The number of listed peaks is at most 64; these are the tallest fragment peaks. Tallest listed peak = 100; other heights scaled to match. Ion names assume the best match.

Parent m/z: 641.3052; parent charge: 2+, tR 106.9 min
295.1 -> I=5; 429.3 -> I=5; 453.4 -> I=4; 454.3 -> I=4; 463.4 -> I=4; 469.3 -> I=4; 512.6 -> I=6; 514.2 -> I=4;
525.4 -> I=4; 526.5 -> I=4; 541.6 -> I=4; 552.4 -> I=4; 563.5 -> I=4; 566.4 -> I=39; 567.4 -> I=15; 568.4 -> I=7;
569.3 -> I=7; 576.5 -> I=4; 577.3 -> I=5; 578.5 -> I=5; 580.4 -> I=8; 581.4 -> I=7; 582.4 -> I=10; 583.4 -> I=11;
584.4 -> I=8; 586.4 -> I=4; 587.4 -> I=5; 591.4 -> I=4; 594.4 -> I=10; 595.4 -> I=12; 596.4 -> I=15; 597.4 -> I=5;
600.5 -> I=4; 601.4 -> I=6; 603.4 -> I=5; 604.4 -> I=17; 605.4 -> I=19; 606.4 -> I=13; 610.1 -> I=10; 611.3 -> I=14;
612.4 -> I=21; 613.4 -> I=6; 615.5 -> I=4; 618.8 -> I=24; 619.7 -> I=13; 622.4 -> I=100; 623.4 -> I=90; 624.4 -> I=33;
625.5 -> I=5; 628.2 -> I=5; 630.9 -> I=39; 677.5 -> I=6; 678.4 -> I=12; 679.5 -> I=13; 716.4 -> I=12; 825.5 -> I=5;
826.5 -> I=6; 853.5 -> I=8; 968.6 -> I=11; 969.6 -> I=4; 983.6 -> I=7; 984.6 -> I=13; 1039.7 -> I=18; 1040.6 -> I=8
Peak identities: 469.3 y3; 566.4 y4; 679.5 y5; 853.5 y6; 968.6 y7; 1039.7 y8; 429.3 b4; 603.4 b5; 716.4 b6; 567.4 y4 iso1; 969.6 y7 iso1; 1040.6 y8 iso1
First choice: NQADC(pam)IPFFR [uncertain, 40%]
Observed mass: 1280.596 Da

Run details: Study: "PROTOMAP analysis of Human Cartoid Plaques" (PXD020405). The sample derives from Homo sapiens. Experimental condition: material: carotid atherosclerotic plaque tissue; clinical group: carotid atherosclerosis; method: SDS-PAGE in-gel tryptic digest, label-free LC-MS/MS; fraction: gel band 9. Digestion: trypsin. Peptides were fragmented with CID. Fragment tolerance: 0.5 m/z.